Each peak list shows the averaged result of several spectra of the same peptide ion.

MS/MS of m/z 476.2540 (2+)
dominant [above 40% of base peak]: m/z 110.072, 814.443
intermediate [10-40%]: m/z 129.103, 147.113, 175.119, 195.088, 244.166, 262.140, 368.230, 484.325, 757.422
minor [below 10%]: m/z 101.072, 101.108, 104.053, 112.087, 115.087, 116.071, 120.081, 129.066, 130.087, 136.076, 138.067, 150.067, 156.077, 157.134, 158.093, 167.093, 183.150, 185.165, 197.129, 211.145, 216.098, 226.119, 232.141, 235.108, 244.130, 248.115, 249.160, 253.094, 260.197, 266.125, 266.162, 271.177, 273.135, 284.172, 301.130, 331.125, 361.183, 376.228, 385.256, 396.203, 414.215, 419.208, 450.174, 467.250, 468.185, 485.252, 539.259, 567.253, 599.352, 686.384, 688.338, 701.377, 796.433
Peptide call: HGASDVPLR - very strong
Chemical formula: C40H66N14O13
Fragment matches: 101.07 is internal GA-CO; 110.07 is Imm-H; 112.09 is Imm-R-NH3; 129.07 is internal GA; 158.09 is y1-NH3; 167.09 is a2; 175.12 is y1; 183.15 is internal PL-CO; 195.09 is b2; 197.13 is internal VP; 211.15 is internal PL; 216.10 is internal GAS; 248.12 is b3-H2O; 266.13 is b3; 271.18 is y2-NH3; 331.13 is internal GASD; 368.23 is y3-NH3; 385.26 is y3; 450.17 is b5-H2O; 467.25 is parent-H2O²⁺; 468.19 is b5; 484.33 is y4; 539.26 is a6; 567.25 is b6; 599.35 is y5; 686.38 is y6; 757.42 is y7; 796.43 is y8-H2O; 814.44 is y8

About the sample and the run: The sample was taken from Escherichia coli. The technique used to fragment the peptides was HCD.